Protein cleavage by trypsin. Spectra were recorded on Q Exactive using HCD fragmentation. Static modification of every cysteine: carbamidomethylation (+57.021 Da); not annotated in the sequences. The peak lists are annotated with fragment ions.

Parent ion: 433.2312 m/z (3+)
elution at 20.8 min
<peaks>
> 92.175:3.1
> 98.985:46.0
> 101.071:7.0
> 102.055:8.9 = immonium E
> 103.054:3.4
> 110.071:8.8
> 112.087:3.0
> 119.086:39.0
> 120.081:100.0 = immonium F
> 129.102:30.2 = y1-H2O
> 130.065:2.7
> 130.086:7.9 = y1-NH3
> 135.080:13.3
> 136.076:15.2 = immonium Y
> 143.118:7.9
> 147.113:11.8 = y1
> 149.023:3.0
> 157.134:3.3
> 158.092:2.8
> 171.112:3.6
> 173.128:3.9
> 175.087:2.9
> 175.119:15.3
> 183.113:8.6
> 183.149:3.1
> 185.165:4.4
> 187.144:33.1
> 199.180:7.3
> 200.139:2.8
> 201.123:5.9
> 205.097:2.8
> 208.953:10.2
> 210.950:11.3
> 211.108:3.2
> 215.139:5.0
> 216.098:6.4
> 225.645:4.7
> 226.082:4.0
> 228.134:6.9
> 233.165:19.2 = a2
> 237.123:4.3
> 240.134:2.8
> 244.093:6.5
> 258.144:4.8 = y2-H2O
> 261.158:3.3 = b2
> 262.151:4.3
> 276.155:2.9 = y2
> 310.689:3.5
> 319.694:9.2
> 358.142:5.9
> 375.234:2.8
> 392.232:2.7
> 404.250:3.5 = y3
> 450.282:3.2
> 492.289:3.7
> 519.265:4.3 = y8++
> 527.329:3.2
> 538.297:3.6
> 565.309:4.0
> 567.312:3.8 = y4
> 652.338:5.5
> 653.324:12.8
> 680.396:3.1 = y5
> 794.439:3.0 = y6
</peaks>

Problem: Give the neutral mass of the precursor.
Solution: With 1.00728 as the proton mass, (m/z − 1.00728) × 3 = 1296.672 Da.

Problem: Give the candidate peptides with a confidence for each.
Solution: FLNENLYKEK
Estimated confidence: 0.99

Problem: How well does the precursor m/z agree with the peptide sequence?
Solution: From the calculated m/z, 433.2311, an error of +0.3 ppm follows.

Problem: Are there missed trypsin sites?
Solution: 1, namely after K8.